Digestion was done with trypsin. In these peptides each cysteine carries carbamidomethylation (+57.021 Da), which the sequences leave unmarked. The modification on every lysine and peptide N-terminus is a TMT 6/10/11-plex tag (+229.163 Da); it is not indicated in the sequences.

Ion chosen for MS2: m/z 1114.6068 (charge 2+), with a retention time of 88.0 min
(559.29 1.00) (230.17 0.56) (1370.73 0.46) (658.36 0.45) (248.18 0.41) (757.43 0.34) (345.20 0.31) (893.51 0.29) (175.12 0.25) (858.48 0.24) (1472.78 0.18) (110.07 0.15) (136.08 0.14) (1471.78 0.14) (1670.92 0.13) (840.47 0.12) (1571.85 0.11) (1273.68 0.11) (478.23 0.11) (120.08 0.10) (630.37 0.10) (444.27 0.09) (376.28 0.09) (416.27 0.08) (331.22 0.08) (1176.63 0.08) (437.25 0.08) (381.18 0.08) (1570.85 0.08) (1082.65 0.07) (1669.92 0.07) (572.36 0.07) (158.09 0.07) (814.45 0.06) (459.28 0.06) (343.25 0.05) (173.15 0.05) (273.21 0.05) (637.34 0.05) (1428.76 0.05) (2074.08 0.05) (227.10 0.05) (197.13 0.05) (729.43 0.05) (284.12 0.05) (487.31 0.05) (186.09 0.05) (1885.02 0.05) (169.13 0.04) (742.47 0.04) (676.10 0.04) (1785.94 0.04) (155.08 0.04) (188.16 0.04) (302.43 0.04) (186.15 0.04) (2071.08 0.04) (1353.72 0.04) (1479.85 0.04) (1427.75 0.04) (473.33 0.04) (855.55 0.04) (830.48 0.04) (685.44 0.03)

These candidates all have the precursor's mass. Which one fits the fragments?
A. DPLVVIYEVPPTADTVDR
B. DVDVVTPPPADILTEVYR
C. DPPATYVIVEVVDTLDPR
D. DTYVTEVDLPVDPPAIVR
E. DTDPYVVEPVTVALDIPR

Final answer: B, DVDVVTPPPADILTEVYR.

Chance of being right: 99%
Assignments: immonium Y (136.08); y_1-NH3 (158.09); y_1 (175.12); whole tag (230.17); internal-PAD (284.12); b_1 (345.20); internal-PPAD (381.18); a_2 (416.27); y_3 (437.25); b_2 (444.27); internal-PPPAD (478.23); b_3 (559.29); a_4 (630.37); y_11²⁺ (637.34); b_4 (658.36); a_5 (729.43); b_5 (757.43); a_6 (830.48); b_6-H2O (840.47); b_6 (858.48); y_7 (893.51); y_10 (1176.63); y_11 (1273.68); y_12-NH3 (1353.72); y_12 (1370.73); y_13 (1471.78); y_13 M+1 (1472.78); y_14 (1570.85); y_14 M+1 (1571.85); y_15 (1669.92); y_15 M+1 (1670.92)
Further peaks fit a co-eluting peptide: TQLLGLTAPEM[Oxidation]TVLIGGLR (2+, m/z 1114.65): b_2 (459.28); b_3 (572.36); b_4 (685.44); b_5 (742.47); b_6 (855.55)